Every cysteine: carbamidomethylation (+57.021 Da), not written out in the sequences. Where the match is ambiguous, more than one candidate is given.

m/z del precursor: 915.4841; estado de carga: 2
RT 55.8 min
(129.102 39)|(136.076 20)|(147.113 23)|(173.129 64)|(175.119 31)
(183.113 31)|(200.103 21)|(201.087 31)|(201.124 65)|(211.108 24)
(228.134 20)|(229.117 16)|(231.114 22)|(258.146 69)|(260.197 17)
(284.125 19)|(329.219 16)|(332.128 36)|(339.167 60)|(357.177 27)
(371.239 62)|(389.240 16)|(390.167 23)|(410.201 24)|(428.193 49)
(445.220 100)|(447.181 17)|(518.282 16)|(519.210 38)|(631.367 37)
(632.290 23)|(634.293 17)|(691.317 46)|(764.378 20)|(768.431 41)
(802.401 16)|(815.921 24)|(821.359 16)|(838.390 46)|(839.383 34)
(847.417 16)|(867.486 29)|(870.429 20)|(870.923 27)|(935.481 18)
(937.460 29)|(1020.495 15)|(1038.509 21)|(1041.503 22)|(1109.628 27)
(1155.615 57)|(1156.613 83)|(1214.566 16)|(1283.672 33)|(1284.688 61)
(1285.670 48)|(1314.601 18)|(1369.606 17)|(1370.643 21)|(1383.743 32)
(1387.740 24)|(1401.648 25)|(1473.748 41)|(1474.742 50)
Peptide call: SIGVSNYEIVHLEELK
Estimated confidence: almost certain
Other candidates: none close
Modifications: none
Chemical formula: C82H132N20O27
Calculated monoisotopic mass: 1828.9571 Da
Share of listed intensity explained: 28%
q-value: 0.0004
Precursor neutral mass: 1828.954 Da
Residues the ladder does not order: S1-I2, S5-Y7, E8-I9
Explained peaks: 147.113 y1, 260.197 y2, 389.240 y3, 518.282 y4, 631.367 y5, 768.431 y6, 867.486 y7, 1109.628 y9, 1473.748 y12, 201.124 b2, 258.146 b3, 129.102 y1-H2O, 183.113 b2-H2O, 173.129 a2, 136.076 imm. Y, 1474.742 y12 isotope

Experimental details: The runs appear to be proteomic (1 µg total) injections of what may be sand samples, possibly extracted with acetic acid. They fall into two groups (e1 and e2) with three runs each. For digestion, trypsin was used. Fragmentation = HCD.